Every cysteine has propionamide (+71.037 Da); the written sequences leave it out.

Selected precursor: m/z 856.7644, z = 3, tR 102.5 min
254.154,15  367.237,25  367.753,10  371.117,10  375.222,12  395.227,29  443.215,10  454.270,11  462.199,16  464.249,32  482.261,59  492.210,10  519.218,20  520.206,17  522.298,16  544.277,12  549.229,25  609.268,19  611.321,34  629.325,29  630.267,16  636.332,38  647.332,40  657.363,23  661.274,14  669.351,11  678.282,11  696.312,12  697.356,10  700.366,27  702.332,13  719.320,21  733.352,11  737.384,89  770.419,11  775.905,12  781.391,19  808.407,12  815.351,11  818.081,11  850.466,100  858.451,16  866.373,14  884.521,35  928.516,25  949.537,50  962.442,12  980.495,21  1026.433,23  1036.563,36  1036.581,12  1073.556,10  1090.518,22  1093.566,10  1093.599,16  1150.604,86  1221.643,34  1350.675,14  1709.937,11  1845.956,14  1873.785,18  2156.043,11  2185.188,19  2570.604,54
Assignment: (-17.03)-QVALSFAQDFQEAGGSVLTNFEVK
Assignment confidence: 0.99
Molecular formula: C116H174N28O38 | Calculated monoisotopic mass: 2567.2544 Da | Share of listed intensity explained: 55% | Bonds covered: 16 of 23 | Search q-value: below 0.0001 | Protein match: L-2-hydroxyglutarate dehydrogenase, mitochondrial (L2HGDH, Q9H9P8) | Protein's organism: Homo sapiens | Stretches of unproven order: Q1-L4, Q8-F10, E22-K24
Identified fragments:
254.154,15(a3)  367.237,25(?)  367.753,10(?)  371.117,10(?)  375.222,12(y3)  395.227,29(b4)  443.215,10(?)  454.270,11(?)  462.199,16(int FAQD)  464.249,32(b5-H2O)  482.261,59(b5)  492.210,10(int TNFE)  519.218,20(int QDFQ)  520.206,17(int DFQE)  522.298,16(y4)  544.277,12(?)  549.229,25(?)  609.268,19(?)  611.321,34(y12(2+))  629.325,29(b6)  630.267,16(?)  636.332,38(y5)  647.332,40(?)  657.363,23(?)  661.274,14(?)  669.351,11(?)  678.282,11(?)  696.312,12(?)  697.356,10(?)  700.366,27(b7)  702.332,13(?)  719.320,21(?)  733.352,11(?)  737.384,89(y6)  770.419,11(?)  775.905,12(?)  781.391,19(?)  808.407,12(?)  815.351,11(?)  818.081,11(?)  850.466,100(y7)  858.451,16(?)  866.373,14(?)  884.521,35(?)  928.516,25(?)  949.537,50(y8)  962.442,12(?)  980.495,21(?)  1026.433,23(?)  1036.563,36(y9)  1036.581,12(?)  1073.556,10(?)  1090.518,22(b10)  1093.566,10(?)  1093.599,16(y10)  1150.604,86(y11)  1221.643,34(y12)  1350.675,14(y13)  1709.937,11(?)  1845.956,14(?)  1873.785,18(?)  2156.043,11(y20-H2O)  2185.188,19(?)  2570.604,54(?)

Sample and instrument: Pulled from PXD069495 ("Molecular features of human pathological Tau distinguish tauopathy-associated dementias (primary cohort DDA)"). Sample from Homo sapiens. Experimental condition: material: cerebral cortex; clinical group: chronic traumatic encephalopathy; extract: sarkosyl-insoluble fraction. The digesting enzyme was trypsin. Instrument for these spectra: timsTOF Pro.